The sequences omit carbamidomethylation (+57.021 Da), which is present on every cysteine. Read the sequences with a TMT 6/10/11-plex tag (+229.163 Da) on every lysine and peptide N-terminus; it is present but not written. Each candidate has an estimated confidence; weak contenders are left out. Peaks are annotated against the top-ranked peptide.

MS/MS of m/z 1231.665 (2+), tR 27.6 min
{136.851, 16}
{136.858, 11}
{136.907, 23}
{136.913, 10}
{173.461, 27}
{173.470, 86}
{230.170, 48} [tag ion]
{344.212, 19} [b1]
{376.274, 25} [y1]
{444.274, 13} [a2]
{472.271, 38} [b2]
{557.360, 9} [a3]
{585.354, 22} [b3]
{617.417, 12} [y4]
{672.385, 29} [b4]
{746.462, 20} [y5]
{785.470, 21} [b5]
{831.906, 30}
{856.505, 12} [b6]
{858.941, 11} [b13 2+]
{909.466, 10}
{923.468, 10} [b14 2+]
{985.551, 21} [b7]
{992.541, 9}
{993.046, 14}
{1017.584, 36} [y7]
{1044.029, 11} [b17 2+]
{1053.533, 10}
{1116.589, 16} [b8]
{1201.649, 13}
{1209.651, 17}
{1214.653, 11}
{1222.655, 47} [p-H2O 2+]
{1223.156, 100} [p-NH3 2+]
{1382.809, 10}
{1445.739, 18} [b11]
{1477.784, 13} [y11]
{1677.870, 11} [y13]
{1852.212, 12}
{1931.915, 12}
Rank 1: NQISLAEMITDRDEGALK (0.99)
Modified residues: only the fixed ones | Intensity explained: 64% | Backbone bonds with an ion: 12 of 17 | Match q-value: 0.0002 | Protein's organism: Chaetomium thermophilum | Measured neutral mass: 2461.315 Da

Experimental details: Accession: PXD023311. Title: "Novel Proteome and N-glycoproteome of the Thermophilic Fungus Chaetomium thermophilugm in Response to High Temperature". Sampled organism(s): Thermochaetoides thermophila. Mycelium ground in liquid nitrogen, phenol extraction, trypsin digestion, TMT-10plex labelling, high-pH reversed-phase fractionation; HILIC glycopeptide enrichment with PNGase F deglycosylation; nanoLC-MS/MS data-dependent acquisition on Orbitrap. Sample conditions: strain: CGMCC 3.17990; material: mycelium; medium: CCM medium; time: 3 days growth; temperature: 30, 50 and 55 °C mixed in one TMT set; fraction: 15. The digest was prepared with trypsin. Instrument: Q Exactive Plus, HCD.